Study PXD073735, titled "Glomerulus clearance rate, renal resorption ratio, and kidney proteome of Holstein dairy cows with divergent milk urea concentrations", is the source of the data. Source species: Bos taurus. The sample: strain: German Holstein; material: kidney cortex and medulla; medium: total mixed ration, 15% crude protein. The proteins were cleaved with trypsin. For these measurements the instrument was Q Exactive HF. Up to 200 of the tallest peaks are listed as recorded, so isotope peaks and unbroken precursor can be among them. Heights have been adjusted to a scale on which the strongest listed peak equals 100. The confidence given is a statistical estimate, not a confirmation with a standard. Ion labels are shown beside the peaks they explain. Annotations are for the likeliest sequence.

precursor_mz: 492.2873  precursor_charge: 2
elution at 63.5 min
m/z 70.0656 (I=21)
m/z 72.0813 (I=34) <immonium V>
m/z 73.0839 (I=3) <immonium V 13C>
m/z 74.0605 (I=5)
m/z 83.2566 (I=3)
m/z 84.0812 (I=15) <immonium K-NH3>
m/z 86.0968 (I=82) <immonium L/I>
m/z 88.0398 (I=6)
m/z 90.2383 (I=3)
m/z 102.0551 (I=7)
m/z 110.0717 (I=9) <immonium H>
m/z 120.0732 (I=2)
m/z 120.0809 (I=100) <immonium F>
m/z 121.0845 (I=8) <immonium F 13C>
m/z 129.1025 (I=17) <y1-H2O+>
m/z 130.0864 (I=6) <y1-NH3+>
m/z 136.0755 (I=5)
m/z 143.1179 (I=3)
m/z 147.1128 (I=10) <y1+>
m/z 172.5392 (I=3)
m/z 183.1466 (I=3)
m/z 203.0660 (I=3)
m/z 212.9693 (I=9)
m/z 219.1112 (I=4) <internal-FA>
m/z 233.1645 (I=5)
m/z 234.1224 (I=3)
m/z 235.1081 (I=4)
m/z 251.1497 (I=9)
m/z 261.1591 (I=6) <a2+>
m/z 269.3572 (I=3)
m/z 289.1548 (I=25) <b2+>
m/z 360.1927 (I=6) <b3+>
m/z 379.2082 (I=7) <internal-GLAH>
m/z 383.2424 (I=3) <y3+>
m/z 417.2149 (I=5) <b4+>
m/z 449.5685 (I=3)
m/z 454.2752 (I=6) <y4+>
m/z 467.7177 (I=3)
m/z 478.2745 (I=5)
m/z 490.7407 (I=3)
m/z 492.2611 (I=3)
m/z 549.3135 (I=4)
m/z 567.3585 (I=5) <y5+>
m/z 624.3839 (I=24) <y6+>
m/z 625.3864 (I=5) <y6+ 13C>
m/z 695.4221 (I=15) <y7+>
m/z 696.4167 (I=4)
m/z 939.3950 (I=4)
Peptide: (fo)-LFAGLAHVK (prob. 0.90)
Chemical formula: C47H74N12O11 | Calculated monoisotopic mass: 982.5600 Da | Mass error: +0.0 ppm | Intensity explained: 76% | Bond coverage: 6 of 8 | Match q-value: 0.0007 | Protein's organism: Bos taurus